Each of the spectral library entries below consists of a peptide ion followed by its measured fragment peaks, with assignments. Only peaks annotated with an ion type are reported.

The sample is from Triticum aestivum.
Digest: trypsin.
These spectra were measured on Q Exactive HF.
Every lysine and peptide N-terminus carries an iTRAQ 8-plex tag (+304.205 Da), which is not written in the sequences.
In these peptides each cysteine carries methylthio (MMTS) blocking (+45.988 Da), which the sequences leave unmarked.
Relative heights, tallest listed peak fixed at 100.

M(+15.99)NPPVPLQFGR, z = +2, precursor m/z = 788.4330
m=175.119 h=25 (y(1))
m=339.202 h=17 (internal PLQ)
m=452.243 h=19 (b(1))
m=502.288 h=24 (b(2)-CH4SO)
m=538.292 h=9 (a(2))
m=566.284 h=23 (b(2))
m=717.402 h=36 (y(6))
m=756.434 h=73 (prec-CH4SO^2)
m=913.519 h=18 (y(8))
m=1010.576 h=100 (y(9))
m=1124.618 h=38 (y(10))
Assignment confidence: 0.99